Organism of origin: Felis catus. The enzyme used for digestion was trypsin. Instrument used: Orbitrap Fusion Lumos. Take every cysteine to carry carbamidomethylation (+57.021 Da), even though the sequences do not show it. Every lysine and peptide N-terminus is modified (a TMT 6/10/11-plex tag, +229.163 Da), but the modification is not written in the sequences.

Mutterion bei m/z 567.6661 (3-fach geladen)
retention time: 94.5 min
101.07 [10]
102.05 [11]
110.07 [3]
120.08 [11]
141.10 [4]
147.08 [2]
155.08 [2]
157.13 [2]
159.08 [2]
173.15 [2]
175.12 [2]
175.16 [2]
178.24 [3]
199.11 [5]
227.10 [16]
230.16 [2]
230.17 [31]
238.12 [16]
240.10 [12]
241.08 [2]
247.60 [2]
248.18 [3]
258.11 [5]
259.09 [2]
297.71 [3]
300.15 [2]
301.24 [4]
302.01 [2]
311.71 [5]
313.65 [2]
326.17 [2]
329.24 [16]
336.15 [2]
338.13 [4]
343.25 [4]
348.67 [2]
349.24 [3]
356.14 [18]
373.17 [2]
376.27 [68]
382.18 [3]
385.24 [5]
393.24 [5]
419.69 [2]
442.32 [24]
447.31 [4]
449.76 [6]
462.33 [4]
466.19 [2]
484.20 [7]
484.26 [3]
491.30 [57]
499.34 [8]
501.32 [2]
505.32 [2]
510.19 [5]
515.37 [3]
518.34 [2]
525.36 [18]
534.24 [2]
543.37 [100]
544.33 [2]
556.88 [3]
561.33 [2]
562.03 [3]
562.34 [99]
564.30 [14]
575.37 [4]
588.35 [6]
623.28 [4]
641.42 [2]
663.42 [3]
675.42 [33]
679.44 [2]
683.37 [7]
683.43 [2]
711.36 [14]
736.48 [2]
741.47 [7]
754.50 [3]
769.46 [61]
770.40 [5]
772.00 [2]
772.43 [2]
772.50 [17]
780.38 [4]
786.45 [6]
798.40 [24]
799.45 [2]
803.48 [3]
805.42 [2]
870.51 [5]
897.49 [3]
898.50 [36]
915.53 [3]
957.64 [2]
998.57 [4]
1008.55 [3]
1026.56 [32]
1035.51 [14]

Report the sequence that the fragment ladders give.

Given a precursor m/z of 567.6661 and a charge of 3+, the neutral mass equals 1699.976 Da.

y ions: C-terminus first, starting mass water plus a proton (19.018):
y1 376.27: +357.25 = K(+229.16)
y2 491.30: +115.03 = D
y3 562.34: +71.04 = A
y4 675.42: +113.08 = L/I
y5 803.48: +128.06 = Q
Whole peptide (MH+) minus the last y ion: 897.50 = residues not identified by this step

b ladder (N-terminus first), start = proton (1.007):
b1 329.24: +328.23 = V with the terminal +229.16
b2 442.32: +113.08 = L/I
b3 543.37: +101.05 = T
b5 769.46: +226.09 = a gap consistent with E + P
b6 898.50: +129.04 = E
b7 1026.56: +128.06 = Q

The steps fix VLT[gap 226.09]EQLADK, where a mass stands for residues that they leave open. I and L are not distinguished.

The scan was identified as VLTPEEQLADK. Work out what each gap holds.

PE weighs 226.095, for the gap of 226.09.
Its calculated mass is 1699.976 Da, and the precursor gives 1699.976.

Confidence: very high, 99%
Interpreted peaks:
m/z 101.07: imm Q
m/z 102.05: imm E
m/z 199.11: int(TP)
m/z 227.10: int(PE)
m/z 230.17: tag ion
m/z 240.10: int(EQ-H2O)
m/z 241.08: int(EE-H2O)
m/z 258.11: int(EQ)
m/z 259.09: int(EE)
m/z 300.15: int(LAD)
m/z 301.24: a1
m/z 329.24: b1
m/z 338.13: int(PEE-H2O)
m/z 356.14: int(PEE)
m/z 376.27: y1
m/z 393.24: y5-H2O++
m/z 442.32: b2
m/z 484.20: int(PEEQ)
m/z 491.30: y2
m/z 515.37: a3
m/z 525.36: b3-H2O
m/z 543.37: b3
m/z 544.33: y3-H2O
m/z 562.34: y3
m/z 675.42: y4
m/z 741.47: a5
m/z 769.46: b5
m/z 786.45: y5-NH3
m/z 803.48: y5
m/z 870.51: a6
m/z 898.50: b6
m/z 998.57: a7
m/z 1008.55: b7-H2O
m/z 1026.56: b7